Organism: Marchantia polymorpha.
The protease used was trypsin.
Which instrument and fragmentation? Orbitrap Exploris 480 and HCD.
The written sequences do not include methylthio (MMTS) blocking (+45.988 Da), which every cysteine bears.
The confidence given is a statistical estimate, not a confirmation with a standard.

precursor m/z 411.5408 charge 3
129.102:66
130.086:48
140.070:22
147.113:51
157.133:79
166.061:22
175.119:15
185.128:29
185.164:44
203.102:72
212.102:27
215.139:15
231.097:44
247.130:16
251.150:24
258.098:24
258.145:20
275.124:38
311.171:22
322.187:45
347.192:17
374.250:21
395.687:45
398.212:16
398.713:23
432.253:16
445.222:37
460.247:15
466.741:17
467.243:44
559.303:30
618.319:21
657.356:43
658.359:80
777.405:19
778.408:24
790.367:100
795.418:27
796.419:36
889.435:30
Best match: TEIVGDEDKAR
Confidence: secure
Theoretical neutral mass: 1231.6044 Da | Mass error: -3.1 ppm | Matched intensity: 28% | Organism: Marchantia polymorpha | Observed mass: 1231.601 Da | Cleavage: one end was not made by the enzyme
Annotated peaks:
129.102:66 <unknown>
130.086:48 <unknown>
140.070:22 <unknown>
147.113:51 <unknown>
157.133:79 <unknown>
166.061:22 <unknown>
175.119:15 <y1>
185.128:29 <unknown>
185.164:44 <unknown>
203.102:72 <a2>
212.102:27 <unknown>
215.139:15 <unknown>
231.097:44 <b2>
247.130:16 <unknown>
251.150:24 <unknown>
258.098:24 <unknown>
258.145:20 <unknown>
275.124:38 <unknown>
311.171:22 <unknown>
322.187:45 <unknown>
347.192:17 <unknown>
374.250:21 <y3>
395.687:45 <y7++>
398.212:16 <unknown>
398.713:23 <unknown>
432.253:16 <unknown>
445.222:37 <y8++>
460.247:15 <unknown>
466.741:17 <unknown>
467.243:44 <unknown>
559.303:30 <unknown>
618.319:21 <y5>
657.356:43 <unknown>
658.359:80 <unknown>
777.405:19 <unknown>
778.408:24 <unknown>
790.367:100 <y7>
795.418:27 <unknown>
796.419:36 <unknown>
889.435:30 <y8>